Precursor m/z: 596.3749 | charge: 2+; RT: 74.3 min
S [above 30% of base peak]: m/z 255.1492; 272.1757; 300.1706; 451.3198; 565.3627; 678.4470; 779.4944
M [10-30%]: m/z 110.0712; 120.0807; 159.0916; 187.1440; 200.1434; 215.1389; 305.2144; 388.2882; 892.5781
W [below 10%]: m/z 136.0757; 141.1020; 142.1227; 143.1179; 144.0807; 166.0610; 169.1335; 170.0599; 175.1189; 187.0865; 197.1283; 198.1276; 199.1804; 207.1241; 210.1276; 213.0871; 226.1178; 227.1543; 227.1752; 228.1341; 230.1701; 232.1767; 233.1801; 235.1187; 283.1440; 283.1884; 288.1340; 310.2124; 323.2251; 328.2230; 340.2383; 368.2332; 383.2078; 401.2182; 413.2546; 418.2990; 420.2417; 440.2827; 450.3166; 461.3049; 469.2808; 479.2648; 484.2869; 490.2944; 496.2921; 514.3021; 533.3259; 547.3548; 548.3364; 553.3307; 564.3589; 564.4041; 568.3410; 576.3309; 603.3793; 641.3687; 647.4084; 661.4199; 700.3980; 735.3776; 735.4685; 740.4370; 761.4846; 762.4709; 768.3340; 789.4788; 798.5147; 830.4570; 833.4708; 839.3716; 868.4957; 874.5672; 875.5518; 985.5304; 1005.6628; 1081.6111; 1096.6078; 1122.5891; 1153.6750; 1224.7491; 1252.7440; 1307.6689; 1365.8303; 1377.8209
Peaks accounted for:
451.3198	y1 +K(+304.21)
565.3627	y2 +N
678.4470	y3 +L
779.4944	y4 +T
892.5781	y5 +I
1005.6628	y6 +L
300.1706	b2 +WL
413.2546	b3 +I
514.3021	b4 +T
547.3548	y2-H2O
548.3364	y2-NH3
661.4199	y3-NH3
761.4846	y4-H2O
762.4709	y4-NH3
874.5672	y5-H2O
875.5518	y5-NH3
496.2921	b4-H2O
272.1757	a2
187.1440	internal-IT-CO
197.1283	internal-IT-H2O
199.1804	internal-LI-CO
215.1389	internal-IT
227.1752	internal-LI
228.1341	internal-LN
310.2124	internal-LIT-H2O
328.2230	internal-LIT
159.0916	imm W
305.2144	tag ion
Sequence: WLITLNK(+304.21)
Certainty: 0.99
Formula: C51[13C]7H95N11[15N]2O13; Calculated monoisotopic mass: 1190.7348 Da; Share of listed intensity explained: 65%; Cleavages seen: 6 of 6; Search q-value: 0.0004; Measured neutral mass: 1190.735 Da; Residues the ladder does not order: none

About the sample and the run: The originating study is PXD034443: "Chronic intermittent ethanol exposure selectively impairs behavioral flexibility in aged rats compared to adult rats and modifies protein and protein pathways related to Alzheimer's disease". The sample was obtained from Rattus norvegicus. The peptides come from proteins digested with trypsin. For these measurements the instrument was Q Exactive HF.